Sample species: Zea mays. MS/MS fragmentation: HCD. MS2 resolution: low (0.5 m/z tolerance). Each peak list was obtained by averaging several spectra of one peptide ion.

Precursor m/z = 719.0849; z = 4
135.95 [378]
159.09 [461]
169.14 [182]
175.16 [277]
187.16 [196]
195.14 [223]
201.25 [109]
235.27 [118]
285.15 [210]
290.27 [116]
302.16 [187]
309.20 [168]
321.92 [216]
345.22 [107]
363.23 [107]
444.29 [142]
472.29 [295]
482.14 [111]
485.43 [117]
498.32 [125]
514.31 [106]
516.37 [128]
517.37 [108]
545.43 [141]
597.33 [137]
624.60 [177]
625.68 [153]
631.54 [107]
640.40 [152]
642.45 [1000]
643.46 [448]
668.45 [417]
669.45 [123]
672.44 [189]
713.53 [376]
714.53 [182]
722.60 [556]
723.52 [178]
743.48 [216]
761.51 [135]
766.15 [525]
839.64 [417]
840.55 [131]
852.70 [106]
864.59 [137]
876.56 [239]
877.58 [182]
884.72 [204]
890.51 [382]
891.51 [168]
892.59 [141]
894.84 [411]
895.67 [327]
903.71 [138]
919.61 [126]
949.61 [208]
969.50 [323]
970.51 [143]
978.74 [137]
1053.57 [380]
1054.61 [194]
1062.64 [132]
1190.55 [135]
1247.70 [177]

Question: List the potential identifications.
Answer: GHNYPVWDVQFSPVGHYFASASHDR
Probability correct: 99%

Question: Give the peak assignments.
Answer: 159.09 W immonium, 175.16 y1, 195.14 b2, 285.15 b5^2, 290.27 y2, 309.20 b3, 472.29 b4, 482.14 y13^3, 485.43 b8^2, 514.31 y4, 624.60 y11^2, 640.40 a6, 668.45 b6, 669.45 b6 13C, 672.44 y6, 713.53 y13-18^2, 722.60 y13^2, 743.48 y7, 766.15 y14^2, 839.64 y15^2, 890.51 y8, 891.51 y8 13C, 903.71 y16^2, 969.50 b8, 970.51 b8 13C, 1053.57 y9, 1054.61 y9 13C, 1190.55 y10, 1247.70 y11

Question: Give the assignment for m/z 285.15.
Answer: That's b5^2 at m/z 285.15, in other words the first 5 residues (GHNYP), charge 2+.

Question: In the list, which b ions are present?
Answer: b2, b3, b4, b5, b6 and b8.

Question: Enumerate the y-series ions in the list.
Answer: y1, y2, y4, y6, y7, y8, y9, y10, y11, y13, y14, y15 and y16.